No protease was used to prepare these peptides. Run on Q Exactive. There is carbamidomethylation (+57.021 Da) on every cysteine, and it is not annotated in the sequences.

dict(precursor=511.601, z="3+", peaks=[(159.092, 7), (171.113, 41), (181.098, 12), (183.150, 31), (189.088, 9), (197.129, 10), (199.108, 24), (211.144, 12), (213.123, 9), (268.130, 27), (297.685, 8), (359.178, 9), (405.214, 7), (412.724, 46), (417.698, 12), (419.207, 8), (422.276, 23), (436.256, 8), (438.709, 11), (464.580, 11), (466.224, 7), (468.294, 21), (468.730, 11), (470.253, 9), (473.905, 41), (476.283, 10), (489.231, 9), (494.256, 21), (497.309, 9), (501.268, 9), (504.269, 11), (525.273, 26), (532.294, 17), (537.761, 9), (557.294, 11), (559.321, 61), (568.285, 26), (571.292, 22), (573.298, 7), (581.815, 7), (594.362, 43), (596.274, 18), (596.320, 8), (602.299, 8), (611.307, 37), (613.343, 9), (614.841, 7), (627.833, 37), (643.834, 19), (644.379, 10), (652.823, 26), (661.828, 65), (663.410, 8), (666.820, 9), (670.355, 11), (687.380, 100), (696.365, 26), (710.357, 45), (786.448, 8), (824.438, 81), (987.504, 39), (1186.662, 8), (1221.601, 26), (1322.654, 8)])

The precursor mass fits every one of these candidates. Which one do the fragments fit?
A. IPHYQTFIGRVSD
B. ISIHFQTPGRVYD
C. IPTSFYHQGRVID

C - IPTSFYHQGRVID. Matching b and y ions: 4 for A, 1 for B and 13 for C.

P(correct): 0.99
Ions assigned: 559.321 = y5, 687.380 = y6 +Q, 824.438 = y7 +H, 412.724 = y7(2+), 987.504 = y8 +Y, 494.256 = y8(2+), 1221.601 = y10 +SF, 611.307 = y10(2+), 1322.654 = y11 +T, 661.828 = y11(2+), 710.357 = y12(2+) +P, 473.905 = y12(3+), 211.144 = b2 +IP, 643.834 = b11(2+), 670.355 = y6-NH3, 602.299 = y10-H2O(2+), 652.823 = y11-H2O(2+), 183.150 = a2, 171.113 = int(PT-CO), 181.098 = int(PT-H2O), 189.088 = int(TS), 199.108 = int(PT), 596.274 = int(PTSFY)